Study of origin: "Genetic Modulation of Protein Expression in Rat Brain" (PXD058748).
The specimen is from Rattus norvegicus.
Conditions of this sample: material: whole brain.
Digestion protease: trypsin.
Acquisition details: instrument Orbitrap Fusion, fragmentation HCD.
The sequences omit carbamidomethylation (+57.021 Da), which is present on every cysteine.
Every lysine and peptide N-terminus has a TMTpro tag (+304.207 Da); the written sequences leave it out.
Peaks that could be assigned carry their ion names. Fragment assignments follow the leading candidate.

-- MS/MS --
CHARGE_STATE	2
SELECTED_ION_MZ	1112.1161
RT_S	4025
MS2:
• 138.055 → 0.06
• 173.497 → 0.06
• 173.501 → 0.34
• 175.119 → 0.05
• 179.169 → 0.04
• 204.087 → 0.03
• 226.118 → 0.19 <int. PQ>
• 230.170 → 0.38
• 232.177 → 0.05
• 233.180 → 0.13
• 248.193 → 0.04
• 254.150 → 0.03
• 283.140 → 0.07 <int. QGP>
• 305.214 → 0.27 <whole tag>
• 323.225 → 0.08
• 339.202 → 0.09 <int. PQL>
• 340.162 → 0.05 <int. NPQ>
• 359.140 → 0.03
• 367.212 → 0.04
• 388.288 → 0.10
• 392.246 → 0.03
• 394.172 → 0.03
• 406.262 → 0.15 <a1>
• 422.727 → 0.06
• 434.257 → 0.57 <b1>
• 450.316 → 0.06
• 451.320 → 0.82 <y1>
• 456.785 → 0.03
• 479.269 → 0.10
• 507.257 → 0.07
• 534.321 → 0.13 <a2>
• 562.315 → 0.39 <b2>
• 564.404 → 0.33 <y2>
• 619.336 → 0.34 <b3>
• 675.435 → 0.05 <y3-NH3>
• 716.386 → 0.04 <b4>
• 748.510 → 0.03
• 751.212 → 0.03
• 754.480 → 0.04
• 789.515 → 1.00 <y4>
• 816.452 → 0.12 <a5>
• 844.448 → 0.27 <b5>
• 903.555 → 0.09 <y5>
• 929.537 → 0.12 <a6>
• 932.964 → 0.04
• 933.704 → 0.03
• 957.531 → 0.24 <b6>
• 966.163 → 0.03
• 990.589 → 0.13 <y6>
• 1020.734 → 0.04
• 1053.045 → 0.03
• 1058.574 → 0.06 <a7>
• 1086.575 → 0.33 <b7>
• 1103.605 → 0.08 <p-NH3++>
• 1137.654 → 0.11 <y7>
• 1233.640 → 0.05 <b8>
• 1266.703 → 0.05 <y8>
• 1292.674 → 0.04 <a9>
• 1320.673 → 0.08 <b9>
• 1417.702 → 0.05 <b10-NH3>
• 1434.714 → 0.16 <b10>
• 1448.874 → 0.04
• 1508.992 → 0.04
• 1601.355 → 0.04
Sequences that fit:
1. EQGPQLEFSNPQIK (high, 99%)
Modified residues: only the fixed ones; Formula: C87[13C]14H161N21[15N]4O30; Monoisotopic mass: 2222.2192 Da; Bond coverage: 12 of 13; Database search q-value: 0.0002; Source protein: Rho GTPase activating protein 31 (Arhgap31, D4A987); Residues: 1035-1048; Stretches of unproven order: P11-Q12